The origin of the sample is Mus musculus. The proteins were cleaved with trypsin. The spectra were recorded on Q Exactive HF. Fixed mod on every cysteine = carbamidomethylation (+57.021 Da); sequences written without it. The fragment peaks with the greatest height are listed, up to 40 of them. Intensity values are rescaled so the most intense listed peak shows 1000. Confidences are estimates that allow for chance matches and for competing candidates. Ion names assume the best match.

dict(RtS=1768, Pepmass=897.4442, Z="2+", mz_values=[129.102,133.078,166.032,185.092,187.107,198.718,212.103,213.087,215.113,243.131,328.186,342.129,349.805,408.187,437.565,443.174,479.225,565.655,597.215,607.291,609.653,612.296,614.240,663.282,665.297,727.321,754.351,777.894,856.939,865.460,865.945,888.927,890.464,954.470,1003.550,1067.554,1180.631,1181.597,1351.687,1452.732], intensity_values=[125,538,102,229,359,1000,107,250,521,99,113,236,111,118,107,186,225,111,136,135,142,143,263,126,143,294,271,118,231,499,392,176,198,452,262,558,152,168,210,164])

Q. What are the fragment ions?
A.
408.187 y3
479.225 y4
607.291 y5
754.351 y6
954.470 y8
1067.554 y9
1180.631 y10
1351.687 y12
1452.732 y13
213.087 b2
342.129 b3
443.174 b4
614.240 b6
727.321 b7
129.102 y1-H2O
890.464 y8-CH4SO
1003.550 y9-CH4SO
597.215 b6-NH3
185.092 a2
888.927 parent-NH3^2
612.296 int. PETGNI

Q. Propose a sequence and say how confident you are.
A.
  DPETGNIISLFQAM(+15.99)NK	confident

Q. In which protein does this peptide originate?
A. Desmoplakin (Dsp, E9Q557), residues 2353 to 2368.

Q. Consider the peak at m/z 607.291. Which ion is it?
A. m/z: 607.291 | Ion: y5 | Description: the last 5 residues (QAMNK), charge 1+

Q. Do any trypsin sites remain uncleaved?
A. No missed cleavages.